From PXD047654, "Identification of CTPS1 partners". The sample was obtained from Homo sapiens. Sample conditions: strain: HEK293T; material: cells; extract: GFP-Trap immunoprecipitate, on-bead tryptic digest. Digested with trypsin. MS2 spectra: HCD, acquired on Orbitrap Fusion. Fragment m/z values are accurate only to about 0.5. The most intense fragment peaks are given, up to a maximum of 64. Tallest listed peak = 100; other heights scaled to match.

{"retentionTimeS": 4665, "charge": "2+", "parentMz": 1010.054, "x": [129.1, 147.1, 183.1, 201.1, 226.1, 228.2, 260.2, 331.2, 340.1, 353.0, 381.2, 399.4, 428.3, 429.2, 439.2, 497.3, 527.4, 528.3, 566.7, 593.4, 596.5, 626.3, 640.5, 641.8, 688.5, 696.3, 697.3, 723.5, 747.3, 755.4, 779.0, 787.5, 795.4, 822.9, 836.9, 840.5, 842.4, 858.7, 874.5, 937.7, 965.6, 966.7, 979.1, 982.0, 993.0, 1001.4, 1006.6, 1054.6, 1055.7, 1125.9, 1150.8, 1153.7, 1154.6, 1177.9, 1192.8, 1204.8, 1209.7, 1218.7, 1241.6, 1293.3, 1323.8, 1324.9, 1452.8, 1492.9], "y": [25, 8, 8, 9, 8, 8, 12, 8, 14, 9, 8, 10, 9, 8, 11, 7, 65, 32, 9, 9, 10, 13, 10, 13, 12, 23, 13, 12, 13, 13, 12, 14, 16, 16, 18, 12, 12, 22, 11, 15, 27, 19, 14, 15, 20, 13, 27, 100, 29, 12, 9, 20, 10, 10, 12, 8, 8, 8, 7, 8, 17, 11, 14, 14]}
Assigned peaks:
- 129.1: y1-H2O
- 147.1: y1
- 183.1: a2
- 260.2: y2
- 331.2: y3
- 340.1: b3
- 439.2: b4
- 527.4: y5
- 696.3: b6
- 697.3: b6 13C
- 795.4: b15 2+
- 840.5: y8-H2O or y16 2+
- 965.6: b9
- 966.7: b9 13C
- 1001.4: prec-H2O 2+
- 1054.6: y10
- 1055.7: y10 13C
- 1153.7: y11
- 1154.6: y11 13C
- 1323.8: y13
- 1324.9: y13 13C
- 1452.8: y14
- 1492.9: b14
Interpretation: (pyro)-QVEVKEGLVPVSEDPVAIK
Conf.: 99%
Bonds covered: 11 of 18 | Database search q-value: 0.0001 | Species: Homo sapiens | Neutral mass: 2018.093 Da | Order taken from the database: Q1-E3, G7-L8, P10-D14